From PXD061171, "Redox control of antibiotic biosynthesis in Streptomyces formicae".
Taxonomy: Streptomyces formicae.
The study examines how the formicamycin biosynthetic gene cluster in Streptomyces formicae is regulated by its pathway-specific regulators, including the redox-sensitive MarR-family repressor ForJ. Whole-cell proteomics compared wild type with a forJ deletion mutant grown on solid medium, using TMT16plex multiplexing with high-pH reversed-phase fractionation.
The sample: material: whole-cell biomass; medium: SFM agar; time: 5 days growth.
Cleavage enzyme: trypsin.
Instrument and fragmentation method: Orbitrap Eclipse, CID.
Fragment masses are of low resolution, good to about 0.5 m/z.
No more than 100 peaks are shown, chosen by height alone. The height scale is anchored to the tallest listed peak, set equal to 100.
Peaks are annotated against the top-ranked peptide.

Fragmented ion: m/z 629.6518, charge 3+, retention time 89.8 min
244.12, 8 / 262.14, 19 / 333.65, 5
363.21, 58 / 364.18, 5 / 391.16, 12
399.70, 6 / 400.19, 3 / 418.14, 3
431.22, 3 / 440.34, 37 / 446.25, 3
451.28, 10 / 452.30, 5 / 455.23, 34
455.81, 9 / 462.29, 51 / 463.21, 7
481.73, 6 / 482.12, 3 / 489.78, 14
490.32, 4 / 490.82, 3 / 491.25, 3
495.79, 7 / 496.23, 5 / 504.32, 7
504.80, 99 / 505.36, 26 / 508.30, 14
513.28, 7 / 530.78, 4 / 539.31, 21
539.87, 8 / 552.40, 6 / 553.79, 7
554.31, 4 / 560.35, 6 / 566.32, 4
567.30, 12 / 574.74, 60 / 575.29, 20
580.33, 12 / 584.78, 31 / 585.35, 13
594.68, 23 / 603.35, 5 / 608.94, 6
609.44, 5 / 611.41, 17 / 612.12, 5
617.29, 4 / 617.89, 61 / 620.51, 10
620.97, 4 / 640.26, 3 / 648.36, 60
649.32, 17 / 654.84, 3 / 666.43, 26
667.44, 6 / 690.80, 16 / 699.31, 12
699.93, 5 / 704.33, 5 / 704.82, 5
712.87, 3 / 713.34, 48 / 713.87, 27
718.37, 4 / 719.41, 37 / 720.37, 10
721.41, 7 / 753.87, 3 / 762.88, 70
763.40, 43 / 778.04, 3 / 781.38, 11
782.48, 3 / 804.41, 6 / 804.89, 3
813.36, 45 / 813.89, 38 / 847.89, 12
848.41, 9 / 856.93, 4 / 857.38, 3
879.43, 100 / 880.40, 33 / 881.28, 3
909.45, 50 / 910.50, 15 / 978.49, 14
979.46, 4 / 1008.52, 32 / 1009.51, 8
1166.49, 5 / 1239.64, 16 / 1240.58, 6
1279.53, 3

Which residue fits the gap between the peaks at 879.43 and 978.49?
Observed difference: 99.06. Matching residue: valine (V). Residue mass: 99.07.

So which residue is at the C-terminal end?
Arginine (R)

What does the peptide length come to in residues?
Its length is 13 residues.

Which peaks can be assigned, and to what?
244.12 → y2-H2O
262.14 → y2
363.21 → y3
364.18 → y3 isotope
440.34 → y7^2
462.29 → y4
463.21 → y4 isotope
489.78 → y8^2
504.80 → b6^2
539.31 → a2
553.79 → y9^2
567.30 → b2
584.78 → b7^2
611.41 → y10^2 or b8-H2O^2
620.51 → b8^2
648.36 → y5
649.32 → y5 isotope
666.43 → b3
667.44 → b3 isotope
713.34 → b9^2
718.37 → y12^2
719.41 → y6
720.37 → y6 isotope
762.88 → b10^2
781.38 → b4
782.48 → b4 isotope
813.36 → b11^2
847.89 → b12-H2O^2
856.93 → b12^2
879.43 → y7
880.40 → y7 isotope
909.45 → b5
910.50 → b5 isotope
978.49 → y8
979.46 → y8 isotope
1008.52 → b6
1009.51 → b6 isotope
1239.64 → b8
1240.58 → b8 isotope

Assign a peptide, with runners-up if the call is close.
(+304.21)-FDVDQVC(+57.02)AWVTSR
Probability correct: 99%

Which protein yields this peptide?
Pyrophosphate--fructose 6-phosphate 1-phosphotransferase (pfp, A0A291Q5P3), residues 197 to 209.

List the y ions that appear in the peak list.
y2, y3, y4, y5, y6, y7, y8, y9 and y12.

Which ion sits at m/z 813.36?
That's b11^2 at m/z 813.36, in other words the first 11 residues (FDVDQVCAWVT), charge 2+.

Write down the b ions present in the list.
b2, b3, b4, b5, b6, b7, b8, b9, b10, b11 and b12.